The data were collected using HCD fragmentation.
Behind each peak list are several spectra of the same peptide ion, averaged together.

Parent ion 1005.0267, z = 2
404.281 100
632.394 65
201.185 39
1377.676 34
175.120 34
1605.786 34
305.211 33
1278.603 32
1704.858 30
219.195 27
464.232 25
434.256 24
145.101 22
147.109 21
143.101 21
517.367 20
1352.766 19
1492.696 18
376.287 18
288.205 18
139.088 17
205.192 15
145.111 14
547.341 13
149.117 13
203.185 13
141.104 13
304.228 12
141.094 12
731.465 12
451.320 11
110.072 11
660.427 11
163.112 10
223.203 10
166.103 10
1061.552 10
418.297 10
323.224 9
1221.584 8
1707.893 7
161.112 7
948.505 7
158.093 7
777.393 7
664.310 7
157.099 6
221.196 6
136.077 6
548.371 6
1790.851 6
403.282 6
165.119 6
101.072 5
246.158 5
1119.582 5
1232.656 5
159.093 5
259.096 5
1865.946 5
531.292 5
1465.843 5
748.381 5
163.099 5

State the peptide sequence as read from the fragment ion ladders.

From precursor m/z 1005.0267 and charge 2+, the neutral mass comes to 2008.039 Da.

In the y series, reading runs from the C-terminus and begins at water plus a proton (19.018):
y1 175.120: +156.102 = R
y2 246.158: +71.038 = A
y4 464.232: +218.074 = a gap, perhaps A + M(+15.99), or M + S
y6 664.310: +200.078 = a gap, perhaps A + E, or C + P
y7 777.393: +113.083 = L/I
y? 1061.552: +284.159 = a gap, perhaps Q + R
y? 1221.584: +160.032 = a gap, perhaps C + G
y? 1278.603: +57.019 = G
y? 1377.676: +99.073 = V
y? 1492.696: +115.020 = D
y? 1605.786: +113.090 = L/I
From the final y ion to the full peptide (MH+): 403.26 = V with the terminal +304.21

b series read N-terminus first; origin at a proton (1.007):
b1 404.281: +403.274 = V with the terminal +304.21
b2 517.367: +113.086 = L/I
b3 632.394: +115.027 = D
b4 731.465: +99.071 = V
b6 948.505: +217.040 = a gap, perhaps C + N
b? 1119.582: +171.077 = a gap, perhaps G + N
b? 1232.656: +113.074 = L/I

Reading, N- to C-terminus: (+304.21)-VLDVG[gap 160.032][gap 171.077]LL[gap 200.078][gap 218.074]AR (unresolved stretches are given as masses). L is written for L/I.

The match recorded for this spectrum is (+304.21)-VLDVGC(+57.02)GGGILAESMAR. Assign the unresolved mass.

160.032: C(+57.02), 160.031 by calculation
171.077: GGG, 171.064 by calculation
200.078: AE, 200.080 by calculation
218.074: SM, 218.073 by calculation
Its calculated mass is 2008.039 Da, and the precursor gives 2008.039.

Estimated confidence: 99%
Assignments:
VG internal	157.10
y1-NH3	158.09
y1	175.12
y2	246.16
tag ion	305.21
a1	376.29
b1	404.28
y4	464.23
b2	517.37
b3	632.39
y6	664.31
b4	731.47
y7	777.39
b6	948.51
y11	1061.55
b9	1119.58
y12	1221.58
b10	1232.66
y13	1278.60
y14	1377.68
y15	1492.70
y16	1605.79